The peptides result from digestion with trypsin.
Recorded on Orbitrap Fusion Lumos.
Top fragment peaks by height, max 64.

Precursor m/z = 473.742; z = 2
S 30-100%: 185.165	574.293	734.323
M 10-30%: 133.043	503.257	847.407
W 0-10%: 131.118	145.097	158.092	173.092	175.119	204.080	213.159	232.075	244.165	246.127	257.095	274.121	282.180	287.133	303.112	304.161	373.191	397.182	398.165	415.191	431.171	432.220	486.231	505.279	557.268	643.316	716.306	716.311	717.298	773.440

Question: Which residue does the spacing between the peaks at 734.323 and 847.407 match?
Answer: Here the gap is 113.084, a match for leucine or isoleucine (L/I) with its residue mass of 113.084.

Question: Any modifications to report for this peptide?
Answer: Modified: yes (carbamidomethylation on C3).

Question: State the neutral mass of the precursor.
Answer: Mass (neutral) 945.469 Da, computed as (m/z − 1.00728) × 2.

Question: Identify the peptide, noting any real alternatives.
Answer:
1. VLC(+57.02)AAQER - firm

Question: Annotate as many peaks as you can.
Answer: Imm-C(cam) at 133.043 | y(1)-NH3 at 158.092 | y(1) at 175.119 | a(2) at 185.165 | internal C(+57.02)A-CO at 204.080 | b(2) at 213.159 | internal C(+57.02)A at 232.075 | internal LC(+57.02)-CO at 246.127 | internal LC(+57.02) at 274.121 | y(2)-NH3 at 287.133 | internal C(+57.02)AA at 303.112 | y(2) at 304.161 | b(3) at 373.191 | y(3)-NH3 at 415.191 | internal C(+57.02)AAQ at 431.171 | y(3) at 432.220 | y(4)-NH3 at 486.231 | y(4) at 503.257 | y(5)-NH3 at 557.268 | y(5) at 574.293 | b(6) at 643.316 | y(6)-H2O at 716.311 | y(6)-NH3 at 717.298 | y(6) at 734.323 | y(7) at 847.407

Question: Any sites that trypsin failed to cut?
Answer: Missed sites: 0.